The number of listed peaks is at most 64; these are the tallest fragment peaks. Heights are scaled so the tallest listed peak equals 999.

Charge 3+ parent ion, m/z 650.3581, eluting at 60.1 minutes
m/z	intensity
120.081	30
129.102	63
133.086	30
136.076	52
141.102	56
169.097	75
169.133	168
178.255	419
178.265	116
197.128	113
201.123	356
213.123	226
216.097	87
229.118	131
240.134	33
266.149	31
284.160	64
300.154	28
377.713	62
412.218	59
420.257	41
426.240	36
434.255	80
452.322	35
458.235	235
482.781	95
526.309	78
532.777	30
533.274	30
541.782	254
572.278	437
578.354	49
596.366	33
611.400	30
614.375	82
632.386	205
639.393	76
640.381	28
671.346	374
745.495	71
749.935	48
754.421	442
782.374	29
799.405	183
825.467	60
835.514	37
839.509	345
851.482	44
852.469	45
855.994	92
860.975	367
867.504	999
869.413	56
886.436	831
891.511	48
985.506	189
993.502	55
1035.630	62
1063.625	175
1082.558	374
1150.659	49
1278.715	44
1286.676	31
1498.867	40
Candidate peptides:
  DIAARLNIPVSQVNPRDA - almost certain, 99%
Mods: none; Calculated mass: 1948.0490 Da; Intensity explained: 75%; Backbone bonds with an ion: 11 of 17; Precursor neutral mass: 1948.052 Da
Interpreted peaks:
867.50	b8
886.44	y8
754.42	b7
572.28	y5
1082.56	y10
671.35	y6
860.98	y16++
201.12	a2
839.51	a8
541.78	y10++
458.24	y4
985.51	y9
799.41	y7
1063.63	b10
169.13	internal PV-CO
229.12	b2
197.13	internal PV
482.78	b9++
216.10	internal SQ
434.26	b8++
284.16	internal PVS
377.71	b7++
1035.63	a10
412.22	internal PVSQ
869.41	y8-NH3
1150.66	b11
852.47	y16-NH3++
1278.72	b12
266.15	internal PVS-H2O
533.27	y10-NH3++
532.78	y10-H2O++
782.37	y7-NH3
300.15	b3
640.38	b6

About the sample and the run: Organism of origin: Homo sapiens. Sample conditions: material: brain tumor tissue; clinical group: medulloblastoma; extract: HLA class II immunoprecipitation (Tü39 and L243). No protease step here; the peptides were measured undigested. Mass spectrometer Orbitrap Fusion Lumos, fragmentation HCD.